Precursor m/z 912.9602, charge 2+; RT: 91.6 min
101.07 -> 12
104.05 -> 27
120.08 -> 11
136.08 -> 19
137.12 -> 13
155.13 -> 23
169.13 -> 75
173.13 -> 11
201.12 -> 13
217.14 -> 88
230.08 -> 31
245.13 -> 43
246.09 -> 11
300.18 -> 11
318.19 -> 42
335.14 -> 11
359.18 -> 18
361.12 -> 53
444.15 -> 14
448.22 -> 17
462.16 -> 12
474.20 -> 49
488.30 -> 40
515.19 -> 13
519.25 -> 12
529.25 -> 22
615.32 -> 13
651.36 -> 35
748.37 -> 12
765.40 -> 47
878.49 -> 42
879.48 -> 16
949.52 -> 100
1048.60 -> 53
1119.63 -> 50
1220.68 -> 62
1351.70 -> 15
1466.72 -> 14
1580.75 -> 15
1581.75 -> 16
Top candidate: LMNDMTAVALNYGIYK(+8.01) (very strong, 99%)
Mods: a heavy SILAC label on K16
Error: +0.9 ppm
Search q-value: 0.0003
Source protein: Heat shock protein 105 kDa (HSPH1, Q92598)
Position in protein: 170-185
Neutral mass: 1823.906 Da
Peak labels:
104.05	imm(M)
136.08	imm(Y)
137.12	y1-18
155.13	y1
217.14	a2
230.08	internal-ND
245.13	b2
246.09	internal-MN
300.18	y2-18
318.19	y2
335.14	internal-NYG
359.18	b3
361.12	internal-MND
448.22	internal-LNYG
462.16	internal-NDMT
474.20	b4
488.30	y4
651.36	y5
748.37	y6-17
765.40	y6
878.49	y7
949.52	y8
1048.60	y9
1119.63	y10
1220.68	y11

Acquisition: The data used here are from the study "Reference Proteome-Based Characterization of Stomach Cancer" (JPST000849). Sample organism: Homo sapiens. The proteins underwent trypsin digestion. The instrument was Q Exactive, and the fragmentation method was HCD.